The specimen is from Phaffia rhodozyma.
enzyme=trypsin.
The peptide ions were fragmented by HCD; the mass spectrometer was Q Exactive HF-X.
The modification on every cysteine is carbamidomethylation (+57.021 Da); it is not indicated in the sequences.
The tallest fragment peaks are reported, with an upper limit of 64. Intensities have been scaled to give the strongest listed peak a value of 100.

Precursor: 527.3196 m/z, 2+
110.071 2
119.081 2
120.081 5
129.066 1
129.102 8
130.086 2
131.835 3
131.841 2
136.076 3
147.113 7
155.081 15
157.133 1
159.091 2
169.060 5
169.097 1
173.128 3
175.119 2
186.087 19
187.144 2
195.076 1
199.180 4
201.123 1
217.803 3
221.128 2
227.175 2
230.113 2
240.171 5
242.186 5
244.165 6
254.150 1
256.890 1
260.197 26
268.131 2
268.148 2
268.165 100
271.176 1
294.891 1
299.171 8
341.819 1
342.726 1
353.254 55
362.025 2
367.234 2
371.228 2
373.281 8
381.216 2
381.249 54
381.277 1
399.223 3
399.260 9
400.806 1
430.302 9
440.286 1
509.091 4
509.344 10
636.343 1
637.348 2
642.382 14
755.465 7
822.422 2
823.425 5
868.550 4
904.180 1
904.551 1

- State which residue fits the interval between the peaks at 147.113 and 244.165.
  The distance between the peaks is 97.052, which fits the residue mass of proline (P), 97.053.

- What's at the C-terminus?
  K, lysine.

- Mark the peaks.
  y1+ (147.113); y2+ (244.165); y6+ (642.382); y7+ (755.465); y8+ (868.550); b2+ (186.087); b3+ (299.171); y1-H2O+ (129.102); y1-NH3+ (130.086); b2-NH3+ (169.060); a3+ (271.176)

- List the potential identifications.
  GQILPTSLPK, 99%

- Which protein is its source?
  Pentatricopeptide repeat (A0A0F7SPS2), residues 803 to 812.

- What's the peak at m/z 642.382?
  That peak, m/z 642.382, is y6+: the last 6 residues (PTSLPK), charge 1+.

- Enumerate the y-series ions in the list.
  y1, y2, y6, y7 and y8.

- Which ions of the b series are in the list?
  b2 and b3.